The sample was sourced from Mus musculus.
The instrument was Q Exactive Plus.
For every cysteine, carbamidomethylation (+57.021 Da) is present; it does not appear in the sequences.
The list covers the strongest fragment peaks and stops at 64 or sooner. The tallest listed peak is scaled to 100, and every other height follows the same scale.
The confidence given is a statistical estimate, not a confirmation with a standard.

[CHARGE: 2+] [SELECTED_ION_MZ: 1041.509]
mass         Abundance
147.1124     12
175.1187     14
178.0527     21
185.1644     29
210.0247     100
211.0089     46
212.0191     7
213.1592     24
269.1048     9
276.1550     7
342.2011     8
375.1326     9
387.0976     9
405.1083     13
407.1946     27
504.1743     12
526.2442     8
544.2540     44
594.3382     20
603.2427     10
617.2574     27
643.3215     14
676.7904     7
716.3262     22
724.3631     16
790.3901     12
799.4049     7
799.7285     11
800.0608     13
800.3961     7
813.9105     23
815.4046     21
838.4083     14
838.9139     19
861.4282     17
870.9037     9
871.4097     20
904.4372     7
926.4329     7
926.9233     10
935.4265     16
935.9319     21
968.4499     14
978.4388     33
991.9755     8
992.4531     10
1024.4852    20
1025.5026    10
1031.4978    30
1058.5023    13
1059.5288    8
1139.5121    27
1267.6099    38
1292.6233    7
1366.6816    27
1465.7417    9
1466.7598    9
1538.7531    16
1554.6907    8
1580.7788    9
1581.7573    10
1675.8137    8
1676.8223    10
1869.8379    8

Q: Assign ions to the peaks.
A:
  147.1124 y(1)
  276.1550 y(2)
  407.1946 y(3)
  544.2540 y(4)
  643.3215 y(5)
  790.3901 y(6)
  861.4282 y(7)
  1024.4852 y(8)
  1139.5121 y(9)
  1267.6099 y(10)
  1366.6816 y(11)
  1465.7417 y(12)
  1580.7788 y(13)
  870.9037 y(14)^2
  1869.8379 y(15)
  935.4265 y(15)^2
  991.9755 y(16)^2
  213.1592 b(2)
  342.2011 b(3)
  617.2574 b(5)
  716.3262 b(6)
  1292.6233 b(11)
  1538.7531 b(13)
  1675.8137 b(14)
  838.4083 b(14)^2
  968.4499 b(16)^2
  526.2442 y(4)-18
  185.1644 a(2)
  269.1048 HM internal
  375.1326 CDV internal
  387.0976 ECD-18 internal
  405.1083 ECD internal
  504.1743 ECDV internal
  838.9139 b(14)^2 13C
  935.9319 y(15)^2 13C
  1025.5026 y(8) 13C
  1466.7598 y(12) 13C
  1581.7573 y(13) 13C
  1676.8223 b(14) 13C

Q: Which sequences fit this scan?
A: VIECDVVKDYAFVHMEK
Est. probability: 99%

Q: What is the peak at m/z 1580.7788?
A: The ion y(13) gives the peak at m/z 1580.7788; it corresponds to the last 13 residues (DVVKDYAFVHMEK), charge 1+.

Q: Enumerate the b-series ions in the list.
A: b2, b3, b5, b6, b11, b13, b14 and b16.